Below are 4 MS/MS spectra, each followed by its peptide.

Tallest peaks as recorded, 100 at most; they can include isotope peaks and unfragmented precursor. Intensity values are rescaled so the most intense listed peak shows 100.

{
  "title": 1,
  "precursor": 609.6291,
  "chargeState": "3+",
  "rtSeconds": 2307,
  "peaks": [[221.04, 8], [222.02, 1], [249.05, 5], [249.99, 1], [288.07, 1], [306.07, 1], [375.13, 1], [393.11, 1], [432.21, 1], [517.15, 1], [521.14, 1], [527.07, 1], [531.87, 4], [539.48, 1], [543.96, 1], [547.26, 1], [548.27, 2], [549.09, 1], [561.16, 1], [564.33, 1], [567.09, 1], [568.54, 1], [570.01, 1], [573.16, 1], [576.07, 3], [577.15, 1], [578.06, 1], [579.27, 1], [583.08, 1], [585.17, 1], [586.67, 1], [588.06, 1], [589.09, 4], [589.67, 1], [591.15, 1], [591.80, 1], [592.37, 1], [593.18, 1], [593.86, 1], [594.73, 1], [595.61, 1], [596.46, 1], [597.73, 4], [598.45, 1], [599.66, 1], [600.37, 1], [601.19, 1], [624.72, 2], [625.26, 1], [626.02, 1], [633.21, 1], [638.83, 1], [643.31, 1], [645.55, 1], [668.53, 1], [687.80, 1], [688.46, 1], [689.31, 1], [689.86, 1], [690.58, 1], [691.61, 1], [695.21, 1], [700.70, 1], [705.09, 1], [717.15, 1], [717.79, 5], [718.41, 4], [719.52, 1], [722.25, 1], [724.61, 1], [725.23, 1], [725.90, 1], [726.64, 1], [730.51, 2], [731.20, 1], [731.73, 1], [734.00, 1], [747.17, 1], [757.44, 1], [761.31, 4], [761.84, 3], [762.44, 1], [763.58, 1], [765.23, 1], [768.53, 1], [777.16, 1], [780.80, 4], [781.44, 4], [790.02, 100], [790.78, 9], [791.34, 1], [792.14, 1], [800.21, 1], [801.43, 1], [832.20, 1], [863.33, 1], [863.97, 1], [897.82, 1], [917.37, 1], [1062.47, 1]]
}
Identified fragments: y9++ at 531.87 | y13++ at 717.79 | y14++ at 761.31 | y15++ at 790.02 | y16+++ at 576.07 | b2 at 249.05 | b12++ at 597.73 | y15-H2O++ at 780.80 | a2 at 221.04
Best hit: TFGSGEADCGLRPLFEK
Certainty: probable
Error: -0.8 ppm
Bonds covered: 6 of 16
Residues whose order the peaks leave open: G5-D8, C9-R12, P13-K17

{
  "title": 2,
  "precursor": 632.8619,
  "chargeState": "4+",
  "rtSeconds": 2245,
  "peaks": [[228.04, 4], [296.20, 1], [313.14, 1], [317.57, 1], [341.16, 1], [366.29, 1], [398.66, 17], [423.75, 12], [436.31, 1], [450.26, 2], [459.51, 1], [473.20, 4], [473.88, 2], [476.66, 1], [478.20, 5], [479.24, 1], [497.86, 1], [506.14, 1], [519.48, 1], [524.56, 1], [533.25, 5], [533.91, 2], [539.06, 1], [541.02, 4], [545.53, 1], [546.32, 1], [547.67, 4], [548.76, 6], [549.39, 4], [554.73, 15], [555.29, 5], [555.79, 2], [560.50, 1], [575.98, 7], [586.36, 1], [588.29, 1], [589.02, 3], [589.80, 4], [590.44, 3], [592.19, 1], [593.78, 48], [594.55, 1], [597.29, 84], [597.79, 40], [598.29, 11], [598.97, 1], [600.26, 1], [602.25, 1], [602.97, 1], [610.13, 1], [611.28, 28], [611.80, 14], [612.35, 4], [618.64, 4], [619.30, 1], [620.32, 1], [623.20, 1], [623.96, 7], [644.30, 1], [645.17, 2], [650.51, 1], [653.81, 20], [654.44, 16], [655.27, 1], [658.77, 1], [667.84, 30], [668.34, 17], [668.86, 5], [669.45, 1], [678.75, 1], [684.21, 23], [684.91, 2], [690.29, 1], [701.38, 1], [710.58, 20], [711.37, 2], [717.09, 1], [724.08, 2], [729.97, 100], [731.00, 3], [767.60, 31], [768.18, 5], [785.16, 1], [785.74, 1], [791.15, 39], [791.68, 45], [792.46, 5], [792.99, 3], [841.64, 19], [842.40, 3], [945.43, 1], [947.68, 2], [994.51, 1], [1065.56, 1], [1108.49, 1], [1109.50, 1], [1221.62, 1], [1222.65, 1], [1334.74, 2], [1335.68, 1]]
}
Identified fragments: y11++ at 554.73 | y12++ at 611.28 | y14++ at 710.58 | y15++ at 767.60 | b15++ at 768.18 | y6-NH3 at 668.34 | b20-H2O+++ at 684.21 | b12++ or y19+++ at 654.44
Best hit: LQKTPILNSNPTIGGLPVSHSKAR
Certainty: probable
Close rivals: GVALHRPDVYLLPPAREQLNLR as its M+1 isotope (outside chance)
Error: -2.0 ppm
Bonds covered: 5 of 23
Residues whose order the peaks leave open: L1-S9, P11-T12, L16-R24

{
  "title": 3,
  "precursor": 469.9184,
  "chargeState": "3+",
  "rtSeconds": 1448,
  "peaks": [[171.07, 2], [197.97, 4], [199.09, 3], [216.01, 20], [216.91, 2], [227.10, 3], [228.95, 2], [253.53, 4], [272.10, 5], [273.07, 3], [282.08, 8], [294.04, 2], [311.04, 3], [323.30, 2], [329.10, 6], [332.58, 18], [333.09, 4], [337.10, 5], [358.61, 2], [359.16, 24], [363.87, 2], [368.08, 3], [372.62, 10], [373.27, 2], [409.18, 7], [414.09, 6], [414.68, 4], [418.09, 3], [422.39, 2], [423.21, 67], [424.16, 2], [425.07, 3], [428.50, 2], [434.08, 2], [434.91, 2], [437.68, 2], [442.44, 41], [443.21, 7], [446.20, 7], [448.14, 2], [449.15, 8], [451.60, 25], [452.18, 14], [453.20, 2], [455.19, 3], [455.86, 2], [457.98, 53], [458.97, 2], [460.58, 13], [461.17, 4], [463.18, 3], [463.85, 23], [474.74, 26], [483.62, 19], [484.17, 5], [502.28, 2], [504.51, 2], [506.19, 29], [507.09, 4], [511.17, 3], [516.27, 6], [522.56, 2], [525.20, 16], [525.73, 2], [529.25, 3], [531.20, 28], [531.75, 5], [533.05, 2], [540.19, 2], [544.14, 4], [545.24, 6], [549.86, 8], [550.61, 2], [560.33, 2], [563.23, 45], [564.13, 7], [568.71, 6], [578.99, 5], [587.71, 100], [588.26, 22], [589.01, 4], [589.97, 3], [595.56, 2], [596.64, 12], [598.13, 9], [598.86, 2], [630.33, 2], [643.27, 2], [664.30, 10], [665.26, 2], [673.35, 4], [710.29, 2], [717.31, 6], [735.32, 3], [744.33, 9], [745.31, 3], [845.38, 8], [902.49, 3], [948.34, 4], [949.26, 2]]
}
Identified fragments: y2 at 272.10 | y3 at 359.16 | y4 at 506.19 | y5 at 563.23 | y6 at 664.30 | y6++ at 332.58 | y7 at 735.32 | y9++ at 483.62 | y11++ at 596.64 | b2 at 216.01 | b3 at 329.10 | b6 at 673.35 | b6++ at 337.10 | b7 at 744.33 | b7++ at 372.62 | b8 at 845.38 | b8++ at 423.21 | b9 at 902.49 | b9++ at 451.60 | b10++ at 525.20 | b11++ at 568.71 | y9-H2O++ at 474.74 | y10-H2O++ at 531.20 | y11-H2O++ at 587.71 | p-H2O+++ at 463.85 | y4 13C at 507.09 | y5 13C at 564.13 | y6 13C at 665.26 | b7 13C at 745.31
Best hit: SKLICQATGFSPR
Certainty: secure
Error: -0.5 ppm
Bonds covered: 9 of 12
Residues whose order the peaks leave open: S1-K2, C5-Q6, P12-R13

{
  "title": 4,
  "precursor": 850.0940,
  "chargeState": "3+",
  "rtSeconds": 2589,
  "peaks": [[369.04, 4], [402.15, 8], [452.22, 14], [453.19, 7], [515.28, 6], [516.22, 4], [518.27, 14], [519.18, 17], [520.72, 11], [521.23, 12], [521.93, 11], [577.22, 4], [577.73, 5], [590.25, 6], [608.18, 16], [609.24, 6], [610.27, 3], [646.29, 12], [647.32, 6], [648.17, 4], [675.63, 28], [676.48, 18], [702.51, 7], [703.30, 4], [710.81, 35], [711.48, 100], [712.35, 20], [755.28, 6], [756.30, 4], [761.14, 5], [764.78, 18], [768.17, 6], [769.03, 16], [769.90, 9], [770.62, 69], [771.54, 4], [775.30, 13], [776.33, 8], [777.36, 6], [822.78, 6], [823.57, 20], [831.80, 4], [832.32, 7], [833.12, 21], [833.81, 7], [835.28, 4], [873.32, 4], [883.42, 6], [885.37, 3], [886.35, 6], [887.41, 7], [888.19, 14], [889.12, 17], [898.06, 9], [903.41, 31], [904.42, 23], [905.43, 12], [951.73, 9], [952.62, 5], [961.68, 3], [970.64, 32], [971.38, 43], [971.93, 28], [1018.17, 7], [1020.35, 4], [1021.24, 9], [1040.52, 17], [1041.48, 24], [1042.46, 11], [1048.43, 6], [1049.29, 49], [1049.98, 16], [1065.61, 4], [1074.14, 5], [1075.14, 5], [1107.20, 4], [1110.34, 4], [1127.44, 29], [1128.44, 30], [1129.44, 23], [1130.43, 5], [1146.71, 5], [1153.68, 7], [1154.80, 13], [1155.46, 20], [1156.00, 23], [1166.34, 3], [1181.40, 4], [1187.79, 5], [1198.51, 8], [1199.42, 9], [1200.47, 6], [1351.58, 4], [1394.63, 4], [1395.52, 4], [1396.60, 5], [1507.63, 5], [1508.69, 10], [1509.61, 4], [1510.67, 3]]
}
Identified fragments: y11 at 1128.44 | y12 at 1199.42 | y16 at 1507.63 | y24+++ at 769.03 | b10 at 1041.48 | b10++ at 521.23 | b12 at 1155.46 | b14++ at 675.63 | b15++ at 710.81 | y4-H2O at 518.27 | y4-NH3 at 519.18 | y10-NH3 at 1040.52 | a12 at 1127.44 | b10 13C at 1042.46 | y11 13C at 1129.44 | y12 13C at 1200.47
Best hit: RSTATQMAPPGGPPAAPPGGRGHSHR
Certainty: probable
Error: -0.9 ppm
Bonds covered: 5 of 25
Residues whose order the peaks leave open: R1-S2, T3-P10, A16-R26

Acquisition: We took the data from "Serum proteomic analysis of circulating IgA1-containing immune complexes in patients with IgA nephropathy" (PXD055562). Sample organism: Homo sapiens. The peptides result from digestion with trypsin. Acquisition instrument: LTQ Orbitrap Velos. The fragment scans are low resolution (about ±0.5 m/z).